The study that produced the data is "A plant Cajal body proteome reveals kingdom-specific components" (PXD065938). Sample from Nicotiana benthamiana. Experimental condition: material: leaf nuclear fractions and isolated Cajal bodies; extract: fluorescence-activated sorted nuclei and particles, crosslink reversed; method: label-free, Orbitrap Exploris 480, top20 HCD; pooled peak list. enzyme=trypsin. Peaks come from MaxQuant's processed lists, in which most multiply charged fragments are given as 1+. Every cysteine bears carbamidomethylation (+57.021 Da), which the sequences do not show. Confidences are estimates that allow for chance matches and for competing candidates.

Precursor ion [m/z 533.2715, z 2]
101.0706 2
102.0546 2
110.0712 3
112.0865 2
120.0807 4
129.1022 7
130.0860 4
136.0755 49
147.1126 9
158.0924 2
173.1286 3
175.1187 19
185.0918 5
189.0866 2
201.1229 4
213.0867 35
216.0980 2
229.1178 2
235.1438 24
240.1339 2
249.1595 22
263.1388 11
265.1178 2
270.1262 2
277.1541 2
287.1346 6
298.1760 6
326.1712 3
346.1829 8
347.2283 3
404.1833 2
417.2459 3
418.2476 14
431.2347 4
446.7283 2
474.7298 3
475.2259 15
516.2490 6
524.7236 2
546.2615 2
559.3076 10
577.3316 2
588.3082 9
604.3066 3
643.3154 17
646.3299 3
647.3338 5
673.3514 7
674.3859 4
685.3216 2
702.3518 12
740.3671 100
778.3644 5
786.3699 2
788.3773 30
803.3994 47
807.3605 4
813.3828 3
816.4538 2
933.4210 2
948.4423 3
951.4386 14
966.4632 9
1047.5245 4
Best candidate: VYTNLEGNR, very strong, 99%
PTMs: none
Chemical formula: C45H72N14O16
Mass error: +3.2 ppm
Share of listed intensity explained: 36%
Bonds covered: 7 of 8
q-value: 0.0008
Assignments: 102.0546 is imm E; 112.0865 is imm R-NH3; 136.0755 is imm Y; 158.0924 is y1-NH3; 175.1187 is y1; 235.1438 is a2; 263.1388 is b2; 346.1829 is y3; 474.7298 is y8-H2O++; 475.2259 is y4; 588.3082 is y5; 685.3216 is y6-NH3; 702.3518 is y6; 786.3699 is y7-NH3; 803.3994 is y7; 966.4632 is y8